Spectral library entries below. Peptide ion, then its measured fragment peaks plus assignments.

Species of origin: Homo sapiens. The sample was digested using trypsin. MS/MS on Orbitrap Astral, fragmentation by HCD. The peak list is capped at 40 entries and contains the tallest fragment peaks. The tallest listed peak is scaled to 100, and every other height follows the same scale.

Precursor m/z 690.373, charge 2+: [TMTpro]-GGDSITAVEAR
> [846.464:100.0] [y8]
> [1219.610:91.5]
> [1218.611:84.8]
> [561.315:77.1]
> [1224.622:72.0]
> [110.071:69.4]
> [175.119:64.1] [y1]
> [246.157:63.8] [y2]
> [1223.620:61.8]
> [619.334:42.2]
> [267.111:30.7]
> [120.081:30.4]
> [1205.598:28.3]
> [672.400:28.1]
> [396.164:26.5]
> [621.316:25.6] [b4]
> [239.113:24.2]
> [1148.570:24.2]
> [414.174:23.0]
> [1134.613:22.5]
> [409.223:21.8]
> [1147.566:20.6]
> [1150.577:20.6]
> [662.367:20.0]
> [158.092:19.5] [y1-NH3]
> [1207.621:19.0]
> [817.437:18.7] [b6-H2O]
> [906.484:18.5] [b7]
> [1217.622:18.0]
> [1201.587:17.9]
> [734.401:17.2] [b5]
> [232.175:16.2]
> [446.284:15.0]
> [375.246:14.9]
> [1005.553:14.5] [b8]
> [230.169:14.3]
> [156.077:13.3]
> [249.096:12.9]
> [667.869:12.8]
> [221.103:12.8]
Estimated confidence: secure